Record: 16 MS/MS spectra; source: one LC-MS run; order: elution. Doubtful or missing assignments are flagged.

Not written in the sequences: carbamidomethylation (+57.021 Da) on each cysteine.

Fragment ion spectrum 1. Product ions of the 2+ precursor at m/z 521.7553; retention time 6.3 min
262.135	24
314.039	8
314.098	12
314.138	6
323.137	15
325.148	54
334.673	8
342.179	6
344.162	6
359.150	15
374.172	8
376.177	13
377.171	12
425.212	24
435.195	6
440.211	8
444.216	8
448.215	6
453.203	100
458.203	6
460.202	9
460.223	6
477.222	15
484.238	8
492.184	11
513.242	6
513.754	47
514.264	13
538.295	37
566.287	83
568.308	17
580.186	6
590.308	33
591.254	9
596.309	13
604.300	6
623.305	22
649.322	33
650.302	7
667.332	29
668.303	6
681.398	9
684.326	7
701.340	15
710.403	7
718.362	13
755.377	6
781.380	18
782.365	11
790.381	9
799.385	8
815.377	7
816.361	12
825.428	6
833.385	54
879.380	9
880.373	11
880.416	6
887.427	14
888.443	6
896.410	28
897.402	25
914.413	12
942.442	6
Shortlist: none found

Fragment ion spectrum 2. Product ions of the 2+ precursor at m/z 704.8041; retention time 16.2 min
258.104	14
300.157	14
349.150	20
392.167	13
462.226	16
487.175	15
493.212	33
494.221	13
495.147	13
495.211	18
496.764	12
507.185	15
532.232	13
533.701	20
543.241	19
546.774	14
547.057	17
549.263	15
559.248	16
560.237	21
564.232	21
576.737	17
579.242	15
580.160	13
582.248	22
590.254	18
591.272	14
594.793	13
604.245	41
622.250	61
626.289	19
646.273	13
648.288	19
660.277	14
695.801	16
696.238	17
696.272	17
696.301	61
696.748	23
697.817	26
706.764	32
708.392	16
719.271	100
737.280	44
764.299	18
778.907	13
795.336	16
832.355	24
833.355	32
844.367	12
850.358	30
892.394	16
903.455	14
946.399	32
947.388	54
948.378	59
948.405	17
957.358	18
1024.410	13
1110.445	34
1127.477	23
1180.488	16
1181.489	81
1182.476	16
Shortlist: unknown

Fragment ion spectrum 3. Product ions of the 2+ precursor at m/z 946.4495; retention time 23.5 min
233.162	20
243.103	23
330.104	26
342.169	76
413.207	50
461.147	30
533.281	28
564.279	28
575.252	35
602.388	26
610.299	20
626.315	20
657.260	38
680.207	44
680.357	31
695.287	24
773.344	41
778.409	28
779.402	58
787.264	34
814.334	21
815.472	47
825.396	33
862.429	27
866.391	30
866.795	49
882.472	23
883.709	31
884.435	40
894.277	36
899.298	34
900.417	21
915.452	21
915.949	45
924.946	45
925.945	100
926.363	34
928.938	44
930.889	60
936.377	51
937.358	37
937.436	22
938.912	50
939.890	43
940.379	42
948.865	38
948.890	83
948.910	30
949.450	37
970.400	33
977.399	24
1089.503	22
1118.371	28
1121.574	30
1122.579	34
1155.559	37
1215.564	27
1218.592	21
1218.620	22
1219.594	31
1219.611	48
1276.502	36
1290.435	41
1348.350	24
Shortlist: {"NQVAM(ox)NPQNTVFDAK(carb)R": "30%"}
Peak labels:
* 778.409 = y6+
* 1121.574 = y9+
* 1218.620 = y10+
* 825.396 = y14++
* 243.103 = b2+
* 342.169 = b3+
* 413.207 = b4+
* 862.429 = y7-NH3+
* 657.260 = b6-NH3+
* 937.436 = precursor-H2O++
* 1122.579 = y9+ isotope

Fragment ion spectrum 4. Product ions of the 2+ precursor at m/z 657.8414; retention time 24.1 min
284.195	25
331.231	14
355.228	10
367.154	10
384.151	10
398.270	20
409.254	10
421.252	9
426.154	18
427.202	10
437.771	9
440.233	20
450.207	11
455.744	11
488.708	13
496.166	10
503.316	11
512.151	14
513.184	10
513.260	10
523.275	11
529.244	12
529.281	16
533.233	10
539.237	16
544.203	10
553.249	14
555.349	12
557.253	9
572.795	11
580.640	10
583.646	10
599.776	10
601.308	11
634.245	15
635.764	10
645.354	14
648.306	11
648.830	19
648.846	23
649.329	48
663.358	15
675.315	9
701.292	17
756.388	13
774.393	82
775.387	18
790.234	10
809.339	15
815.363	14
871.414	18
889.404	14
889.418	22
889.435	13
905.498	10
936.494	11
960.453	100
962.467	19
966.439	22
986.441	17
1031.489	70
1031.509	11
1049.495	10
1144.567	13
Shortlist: {"GILAADE(-h2o)STGSIAK": "30%", "GILAADEST(-h2o)GSIAK": "25%", "GILAADESTGS(-h2o)IAK": "20%", "GILAADES(-h2o)TGSIAK": "15%"}
Peak labels, taking the likeliest candidate:
* 331.231 = y3+
* 663.358 = y7+
* 774.393 = y8+
* 889.418 = y9+
* 960.453 = y10+
* 1031.509 = y11+
* 1144.567 = y12+
* 572.795 = y12++
* 284.195 = b3+
* 355.228 = b4+
* 645.354 = y7-H2O+
* 756.388 = y8-H2O+
* 871.414 = y9-H2O+
* 523.275 = b6-H2O+
* 966.439 = b11-H2O+
* 648.846 = precursor-H2O++
* 649.329 = precursor-NH3++

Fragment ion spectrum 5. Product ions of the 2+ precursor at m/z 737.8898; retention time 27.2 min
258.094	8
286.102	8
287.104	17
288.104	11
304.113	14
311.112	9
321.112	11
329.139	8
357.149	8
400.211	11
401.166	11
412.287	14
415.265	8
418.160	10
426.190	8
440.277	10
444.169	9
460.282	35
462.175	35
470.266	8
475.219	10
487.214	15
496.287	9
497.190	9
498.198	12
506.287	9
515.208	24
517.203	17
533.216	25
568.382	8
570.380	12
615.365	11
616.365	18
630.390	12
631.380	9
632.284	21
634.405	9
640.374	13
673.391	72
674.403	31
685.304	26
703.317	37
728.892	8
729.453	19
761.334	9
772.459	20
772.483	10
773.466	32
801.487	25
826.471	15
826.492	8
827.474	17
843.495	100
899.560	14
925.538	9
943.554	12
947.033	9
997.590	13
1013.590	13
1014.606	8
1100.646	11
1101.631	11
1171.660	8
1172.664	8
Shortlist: {"DTSASAVAVGLK(carb)QGK": "85%"}
Elemental formula: C61H107N19O23; Matched intensity: 47%; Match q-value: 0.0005
Peak labels:
* 616.365 = y5+
* 673.391 = y6+
* 772.459 = y7+
* 843.495 = y8+
* 1013.590 = y10+
* 1100.646 = y11+
* 1171.660 = y12+
* 304.113 = b3+
* 462.175 = b5+
* 533.216 = b6+
* 632.284 = b7+
* 703.317 = b8+
* 826.471 = y8-NH3+
* 925.538 = y9-NH3+
* 286.102 = b3-H2O+
* 444.169 = b5-H2O+
* 515.208 = b6-H2O+
* 685.304 = b8-H2O+
* 728.892 = precursor-H2O++
* 470.266 = GLK(carb)Q internal
* 1172.664 = y12+ isotope

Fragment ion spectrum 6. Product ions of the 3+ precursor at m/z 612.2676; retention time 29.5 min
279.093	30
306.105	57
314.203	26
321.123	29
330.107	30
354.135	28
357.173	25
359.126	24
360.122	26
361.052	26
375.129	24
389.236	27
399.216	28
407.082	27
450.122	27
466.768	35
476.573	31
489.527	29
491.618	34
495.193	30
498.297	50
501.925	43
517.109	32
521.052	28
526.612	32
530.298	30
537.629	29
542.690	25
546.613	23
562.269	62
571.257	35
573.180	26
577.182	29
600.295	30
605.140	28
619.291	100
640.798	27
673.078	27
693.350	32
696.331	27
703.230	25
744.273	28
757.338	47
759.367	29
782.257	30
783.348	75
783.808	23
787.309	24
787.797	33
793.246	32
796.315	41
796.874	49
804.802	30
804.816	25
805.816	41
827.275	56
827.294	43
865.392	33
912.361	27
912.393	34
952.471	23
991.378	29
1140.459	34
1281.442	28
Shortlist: {"LISW(diox)YDNEYGYSHR": "40%"}
Peak labels:
* 562.269 = y4+
* 619.291 = y5+
* 1140.459 = y9+
* 804.816 = y12++
* 314.203 = b3+

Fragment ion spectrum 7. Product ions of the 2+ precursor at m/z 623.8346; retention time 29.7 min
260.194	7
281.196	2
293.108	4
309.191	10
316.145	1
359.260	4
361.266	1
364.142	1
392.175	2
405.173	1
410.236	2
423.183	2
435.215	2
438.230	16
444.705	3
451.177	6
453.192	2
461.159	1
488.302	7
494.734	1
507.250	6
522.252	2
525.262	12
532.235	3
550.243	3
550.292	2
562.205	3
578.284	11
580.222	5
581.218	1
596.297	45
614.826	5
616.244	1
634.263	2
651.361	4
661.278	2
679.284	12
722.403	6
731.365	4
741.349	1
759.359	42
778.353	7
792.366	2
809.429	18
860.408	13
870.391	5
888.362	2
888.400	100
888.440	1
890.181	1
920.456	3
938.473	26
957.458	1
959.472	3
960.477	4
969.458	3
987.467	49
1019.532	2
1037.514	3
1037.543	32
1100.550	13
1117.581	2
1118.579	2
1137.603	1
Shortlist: unidentified

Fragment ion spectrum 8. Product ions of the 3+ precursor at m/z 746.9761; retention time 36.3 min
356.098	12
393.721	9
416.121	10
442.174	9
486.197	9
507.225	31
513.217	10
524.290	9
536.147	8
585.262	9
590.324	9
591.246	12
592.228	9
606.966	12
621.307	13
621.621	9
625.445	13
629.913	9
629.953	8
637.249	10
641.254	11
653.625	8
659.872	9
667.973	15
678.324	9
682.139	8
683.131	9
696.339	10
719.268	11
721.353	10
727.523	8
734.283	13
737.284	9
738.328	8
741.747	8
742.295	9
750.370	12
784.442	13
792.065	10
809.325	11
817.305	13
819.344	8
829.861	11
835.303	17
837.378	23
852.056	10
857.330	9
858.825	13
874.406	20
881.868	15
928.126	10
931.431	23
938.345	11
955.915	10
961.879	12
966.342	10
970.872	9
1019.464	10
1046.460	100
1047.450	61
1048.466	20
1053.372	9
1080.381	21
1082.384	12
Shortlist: {"EGICGSCAMNIN(-nh3)GGNTLACTR": "30%", "EGICGSCAMNINGGN(-nh3)TLACTR": "10%"}
Peak labels, taking the likeliest candidate:
* 507.225 = y4+
* 721.353 = y6+
* 1046.460 = y10+
* 738.328 = y14++
* 835.303 = b8+
* 966.342 = b9+
* 1080.381 = b10+
* 874.406 = y8-H2O+
* 931.431 = y9-H2O+
* 881.868 = y17-NH3++
* 961.879 = y18-NH3++
* 442.174 = b4-H2O+
* 817.305 = b8-H2O+
* 938.345 = a9+

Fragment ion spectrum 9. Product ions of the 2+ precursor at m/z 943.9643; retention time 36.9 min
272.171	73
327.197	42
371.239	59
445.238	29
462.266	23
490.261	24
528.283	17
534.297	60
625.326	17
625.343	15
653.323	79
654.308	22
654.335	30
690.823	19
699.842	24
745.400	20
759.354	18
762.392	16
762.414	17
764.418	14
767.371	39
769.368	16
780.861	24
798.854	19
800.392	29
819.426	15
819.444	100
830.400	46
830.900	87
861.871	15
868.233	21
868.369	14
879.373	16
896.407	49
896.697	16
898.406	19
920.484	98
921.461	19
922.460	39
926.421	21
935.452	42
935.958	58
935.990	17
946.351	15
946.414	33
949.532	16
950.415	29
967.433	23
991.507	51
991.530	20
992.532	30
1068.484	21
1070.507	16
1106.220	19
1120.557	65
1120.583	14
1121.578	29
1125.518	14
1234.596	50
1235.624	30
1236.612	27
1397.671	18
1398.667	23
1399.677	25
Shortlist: {"INVYYNEATGGK(carb)YVPR": "90%"}
Elemental formula: C85H127N23O26; Matched intensity: 61%; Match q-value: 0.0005
Peak labels:
* 272.171 = y2+
* 371.239 = y3+
* 534.297 = y4+
* 762.414 = y6+
* 819.444 = y7+
* 920.484 = y8+
* 991.530 = y9+
* 1120.583 = y10+
* 1234.596 = y11+
* 1397.671 = y12+
* 780.861 = y13++
* 830.400 = y14++
* 327.197 = b3+
* 490.261 = b4+
* 653.323 = b5+
* 767.371 = b6+
* 896.407 = b7+
* 967.433 = b8+
* 1068.484 = b9+
* 1125.518 = b10+
* 745.400 = y6-NH3+
* 690.823 = y12-NH3++
* 879.373 = b7-NH3+
* 950.415 = b8-NH3+
* 462.266 = a4+
* 625.326 = a5+
* 935.452 = precursor-NH3++
* 830.900 = y14++ isotope
* 935.958 = precursor-NH3++ isotope
* 1398.667 = y12+ isotope
* 1399.677 = y12+ 2nd isotope

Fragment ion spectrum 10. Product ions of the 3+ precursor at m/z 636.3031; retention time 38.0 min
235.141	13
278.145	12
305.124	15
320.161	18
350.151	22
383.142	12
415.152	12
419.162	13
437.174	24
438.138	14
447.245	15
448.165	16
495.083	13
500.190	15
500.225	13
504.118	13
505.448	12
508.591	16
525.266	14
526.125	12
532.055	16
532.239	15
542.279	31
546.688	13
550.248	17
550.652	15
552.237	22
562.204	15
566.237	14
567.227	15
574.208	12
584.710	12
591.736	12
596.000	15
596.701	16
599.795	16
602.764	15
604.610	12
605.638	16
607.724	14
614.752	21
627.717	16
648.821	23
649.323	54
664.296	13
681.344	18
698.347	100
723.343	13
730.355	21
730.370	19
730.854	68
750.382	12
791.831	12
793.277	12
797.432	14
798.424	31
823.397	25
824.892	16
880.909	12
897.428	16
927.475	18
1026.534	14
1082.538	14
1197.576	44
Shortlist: {"FNWYVDGVEVHNAQTK": "99%"}
Elemental formula: C87H123N23O26; Matched intensity: 24%; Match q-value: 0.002
Peak labels:
* 447.245 = y4+
* 698.347 = y6+
* 797.432 = y7+
* 1082.538 = y10+
* 1197.576 = y11+
* 648.821 = y12++
* 730.355 = y13++
* 823.397 = y14++
* 880.909 = b15++
* 681.344 = y6-NH3+

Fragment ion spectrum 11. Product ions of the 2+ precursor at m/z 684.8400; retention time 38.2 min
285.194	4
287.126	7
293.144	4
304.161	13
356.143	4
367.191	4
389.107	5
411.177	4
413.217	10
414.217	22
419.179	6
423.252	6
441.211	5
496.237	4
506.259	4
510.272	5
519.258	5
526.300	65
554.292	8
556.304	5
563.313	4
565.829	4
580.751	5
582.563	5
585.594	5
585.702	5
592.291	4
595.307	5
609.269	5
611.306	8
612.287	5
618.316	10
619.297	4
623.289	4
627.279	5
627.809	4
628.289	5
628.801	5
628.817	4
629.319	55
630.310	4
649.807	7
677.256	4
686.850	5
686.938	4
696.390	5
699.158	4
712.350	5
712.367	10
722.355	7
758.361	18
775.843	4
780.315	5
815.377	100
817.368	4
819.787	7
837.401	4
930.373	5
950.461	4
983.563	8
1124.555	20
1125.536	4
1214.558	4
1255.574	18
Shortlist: {"IMN(-nh3)VIGEPIDER": "75%"}
Peak labels:
* 304.161 = y2+
* 419.179 = y3+
* 629.319 = y5+
* 758.361 = y6+
* 815.377 = y7+
* 1124.555 = y10+
* 1255.574 = y11+
* 628.289 = y11++
* 441.211 = b4+
* 554.292 = b5+
* 837.401 = b8+
* 611.306 = y5-H2O+
* 612.287 = y5-NH3+
* 619.297 = y11-H2O++
* 722.355 = b7-H2O+
* 413.217 = a4+
* 526.300 = a5+
* 367.191 = N(-nh3)VIG internal

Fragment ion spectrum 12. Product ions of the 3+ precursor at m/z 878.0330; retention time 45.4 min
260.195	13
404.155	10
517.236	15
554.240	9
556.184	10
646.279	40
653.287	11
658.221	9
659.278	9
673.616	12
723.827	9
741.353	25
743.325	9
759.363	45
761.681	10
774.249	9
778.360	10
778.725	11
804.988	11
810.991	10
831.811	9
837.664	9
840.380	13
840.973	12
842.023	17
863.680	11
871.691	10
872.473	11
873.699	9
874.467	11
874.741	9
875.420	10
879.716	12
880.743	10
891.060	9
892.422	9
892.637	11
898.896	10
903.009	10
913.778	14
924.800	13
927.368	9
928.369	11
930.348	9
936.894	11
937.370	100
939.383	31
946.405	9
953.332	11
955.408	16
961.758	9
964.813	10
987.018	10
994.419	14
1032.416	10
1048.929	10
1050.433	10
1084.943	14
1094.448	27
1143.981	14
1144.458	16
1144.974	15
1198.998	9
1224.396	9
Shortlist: {"LACTAELPNSCN(-nh3)TDFDCQEYLK": "25%", "LACTAELPN(-nh3)SCNTDFDCQEYLK": "10%"}
Peak labels, taking the likeliest candidate:
* 260.195 = y2+
* 840.380 = y6+
* 955.408 = y7+
* 831.811 = y13++
* 937.370 = y15++
* 1144.458 = y19++
* 517.236 = b5+
* 646.279 = b6+
* 759.363 = b7+
* 928.369 = y15-H2O++
* 1084.943 = y18-H2O++
* 741.353 = b7-H2O+
* 404.155 = ACTA internal

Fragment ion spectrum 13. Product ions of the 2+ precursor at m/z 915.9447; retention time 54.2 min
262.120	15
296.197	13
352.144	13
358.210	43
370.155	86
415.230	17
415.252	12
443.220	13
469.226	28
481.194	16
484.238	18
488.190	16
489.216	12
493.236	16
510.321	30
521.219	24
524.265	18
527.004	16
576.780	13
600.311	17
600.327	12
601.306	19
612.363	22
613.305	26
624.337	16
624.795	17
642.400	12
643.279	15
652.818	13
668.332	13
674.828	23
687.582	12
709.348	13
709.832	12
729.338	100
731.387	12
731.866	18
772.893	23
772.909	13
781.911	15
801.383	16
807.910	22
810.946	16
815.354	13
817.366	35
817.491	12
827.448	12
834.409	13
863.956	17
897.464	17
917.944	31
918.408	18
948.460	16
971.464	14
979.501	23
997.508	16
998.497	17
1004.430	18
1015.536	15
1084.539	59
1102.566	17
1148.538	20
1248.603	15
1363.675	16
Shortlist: {"TLPVVTESSTSPYVTSY": "90%"}
Elemental formula: C82H127N17O30; Matched intensity: 30%; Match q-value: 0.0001
Peak labels:
* 370.155 = y3+
* 469.226 = y4+
* 729.338 = y6+
* 1004.430 = y9+
* 510.321 = b5+
* 827.448 = b8+
* 1015.536 = b10+
* 1102.566 = b11+
* 352.144 = y3-H2O+
* 997.508 = b10-H2O+
* 1084.539 = b11-H2O+

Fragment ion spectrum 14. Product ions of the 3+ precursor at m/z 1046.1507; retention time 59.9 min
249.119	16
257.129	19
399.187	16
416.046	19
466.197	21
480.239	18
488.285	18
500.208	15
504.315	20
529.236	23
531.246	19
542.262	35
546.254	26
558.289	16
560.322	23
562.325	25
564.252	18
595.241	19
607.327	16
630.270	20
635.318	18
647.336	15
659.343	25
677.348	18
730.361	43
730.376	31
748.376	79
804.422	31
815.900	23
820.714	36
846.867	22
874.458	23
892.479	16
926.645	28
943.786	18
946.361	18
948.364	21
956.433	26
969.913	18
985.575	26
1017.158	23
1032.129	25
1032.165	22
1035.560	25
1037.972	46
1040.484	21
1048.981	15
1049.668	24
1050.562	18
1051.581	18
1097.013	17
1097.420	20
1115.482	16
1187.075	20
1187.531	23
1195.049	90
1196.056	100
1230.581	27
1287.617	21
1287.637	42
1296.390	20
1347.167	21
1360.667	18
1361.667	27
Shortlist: {"SEVTFLAPVTRPDK(carb)VVCVGMNYADHCK": "30%"}
Peak labels:
* 630.270 = y5+
* 1097.013 = y18++
* 1195.049 = y20++
* 1230.581 = y21++
* 1360.667 = y23++
* 1017.158 = y26+++
* 677.348 = b6+
* 748.376 = b7+
* 1347.167 = b24++
* 1037.972 = y17-NH3++
* 399.187 = b4-H2O+
* 546.254 = b5-H2O+
* 659.343 = b6-H2O+
* 730.376 = b7-H2O+
* 1040.484 = precursor-NH3+++

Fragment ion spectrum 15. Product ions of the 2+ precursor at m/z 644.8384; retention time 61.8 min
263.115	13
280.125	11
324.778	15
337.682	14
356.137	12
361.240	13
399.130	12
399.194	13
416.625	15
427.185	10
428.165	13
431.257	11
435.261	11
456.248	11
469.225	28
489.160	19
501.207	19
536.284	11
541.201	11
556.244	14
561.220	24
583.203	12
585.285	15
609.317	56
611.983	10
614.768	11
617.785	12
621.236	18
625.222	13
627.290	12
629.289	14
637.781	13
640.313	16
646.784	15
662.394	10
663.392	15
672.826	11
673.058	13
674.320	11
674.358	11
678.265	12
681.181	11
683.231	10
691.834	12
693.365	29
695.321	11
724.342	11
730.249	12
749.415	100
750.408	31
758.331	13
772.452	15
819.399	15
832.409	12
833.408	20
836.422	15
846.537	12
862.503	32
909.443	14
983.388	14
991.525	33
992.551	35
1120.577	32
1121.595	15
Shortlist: {"APEEISAMVLTK": "99%"}
Elemental formula: C56H97N13O19S; Matched intensity: 29%; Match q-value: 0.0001
Peak labels:
* 361.240 = y3+
* 749.415 = y7+
* 862.503 = y8+
* 991.525 = y9+
* 1120.577 = y10+
* 609.317 = y11++
* 627.290 = b6+
* 280.125 = b3-H2O+
* 469.225 = PEEI internal

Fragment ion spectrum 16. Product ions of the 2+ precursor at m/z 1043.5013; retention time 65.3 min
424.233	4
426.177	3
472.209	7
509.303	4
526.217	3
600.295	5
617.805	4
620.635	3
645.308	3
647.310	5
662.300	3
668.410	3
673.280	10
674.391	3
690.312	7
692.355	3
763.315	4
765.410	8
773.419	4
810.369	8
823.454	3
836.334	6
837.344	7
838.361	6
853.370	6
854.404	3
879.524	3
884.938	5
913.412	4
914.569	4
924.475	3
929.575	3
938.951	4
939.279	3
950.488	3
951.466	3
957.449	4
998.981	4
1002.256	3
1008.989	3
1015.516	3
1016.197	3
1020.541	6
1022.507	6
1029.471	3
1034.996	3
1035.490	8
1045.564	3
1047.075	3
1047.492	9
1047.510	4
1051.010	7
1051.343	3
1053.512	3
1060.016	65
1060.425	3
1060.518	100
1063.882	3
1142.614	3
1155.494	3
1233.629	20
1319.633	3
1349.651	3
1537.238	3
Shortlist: {"GENK(carb)AFYPEEISSMVLTK": "40%"}
Peak labels:
* 765.410 = y7+
* 1233.629 = y11+
* 472.209 = b4+
* 690.312 = b6+
* 853.370 = b7+
* 884.938 = y15-NH3++
* 526.217 = b5-NH3+
* 673.280 = b6-NH3+
* 1034.996 = precursor-NH3++

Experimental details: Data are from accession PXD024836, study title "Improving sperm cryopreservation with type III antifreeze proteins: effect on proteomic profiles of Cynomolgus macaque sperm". Sample conditions: organism: Macaca fascicularis; material: sperm. The enzyme used for digestion was trypsin. The spectra were recorded on timsTOF Pro.